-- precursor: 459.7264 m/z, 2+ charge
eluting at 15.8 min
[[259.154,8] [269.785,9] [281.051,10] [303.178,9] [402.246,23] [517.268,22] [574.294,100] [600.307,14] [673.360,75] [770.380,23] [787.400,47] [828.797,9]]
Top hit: MNVGDVQR
Assignment confidence: 0.99
Mods: none
Formula: C36H63N13O13S
Monoisotopic mass: 917.4389 Da
Precursor mass error: -0.7 ppm
Bond coverage: 6 of 7
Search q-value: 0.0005
Source protein: Flagellar M-ring protein (fliF, P25798)
Protein positions: 369-376
Peaks accounted for:
[[259.154,8][?] [269.785,9][?] [281.051,10][?] [303.178,9][y2] [402.246,23][y3] [517.268,22][y4] [574.294,100][y5] [600.307,14][?] [673.360,75][y6] [770.380,23][y7-NH3] [787.400,47][y7] [828.797,9][?]]

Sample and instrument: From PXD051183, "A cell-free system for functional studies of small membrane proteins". The sample derives from Escherichia coli. Small bacterial membrane proteins (MgrB, SafA, AcrZ) were made in a cell-free transcription-translation system with lipid sponge droplets, and their function was tested. The FLAG-tagged proteins were used as bait in in vitro co-immunoprecipitations with detergent-solubilized E. coli membranes from the matching knockout strains, or with purified PhoQ, and the bound proteins were identified by shotgun proteomics. Recorded for this sample: extract: anti-FLAG magnetic bead pull-down. The peptides result from digestion with trypsin. Acquisition was done on Orbitrap Exploris 480.